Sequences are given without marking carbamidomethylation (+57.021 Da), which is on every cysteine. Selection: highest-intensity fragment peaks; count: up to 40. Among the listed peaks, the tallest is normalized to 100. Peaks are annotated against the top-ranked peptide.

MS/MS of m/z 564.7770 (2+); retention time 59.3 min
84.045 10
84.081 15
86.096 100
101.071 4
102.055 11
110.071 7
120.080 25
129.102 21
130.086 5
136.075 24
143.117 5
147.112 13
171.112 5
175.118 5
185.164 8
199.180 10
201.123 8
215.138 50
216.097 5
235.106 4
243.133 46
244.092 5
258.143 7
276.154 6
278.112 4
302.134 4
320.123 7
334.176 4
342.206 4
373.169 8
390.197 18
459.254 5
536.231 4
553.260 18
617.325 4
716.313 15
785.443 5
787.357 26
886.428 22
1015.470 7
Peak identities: [(147.112, "y1 +K"), (276.154, "y2 +E"), (390.197, "y3 +N"), (553.260, "y4 +Y"), (787.357, "y6 +AY"), (886.428, "y7 +V"), (1015.470, "y8 +E"), (243.133, "b2 +LE"), (129.102, "y1-H2O"), (130.086, "y1-NH3"), (258.143, "y2-H2O"), (373.169, "y3-NH3"), (536.231, "y4-NH3"), (215.138, "a2"), (143.117, "VA-CO internal"), (171.112, "VA internal"), (216.097, "NE-CO internal"), (235.106, "AY internal"), (244.092, "NE internal"), (278.112, "YN internal"), (334.176, "VAY internal"), (84.045, "immonium E-H2O"), (84.081, "immonium K-NH3"), (86.096, "immonium L/I"), (102.055, "immonium E"), (136.075, "immonium Y")]
Putative peptide: LEVAYYNEK, 0.90
Formula: C52H77N11O17 | Precursor error: -9.2 ppm | Cleavages seen: 7 of 8 | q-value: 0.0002 | Protein: VPS13A_C (MEDL_35130, A0A8S3SSJ1) | Residues: 1153-1161 | Order taken from the database: A4-Y5

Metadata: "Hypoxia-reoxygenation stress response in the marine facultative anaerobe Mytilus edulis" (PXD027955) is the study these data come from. The sample analysed here came from Mytilus edulis. Conditions of this sample: material: digestive gland mitochondria; extract: phosphoprotein enrichment; treatment: hypoxia-reoxygenation (10 min anoxia, 15 min reoxygenation). Proteolysis was carried out with trypsin. MS used: Q Exactive.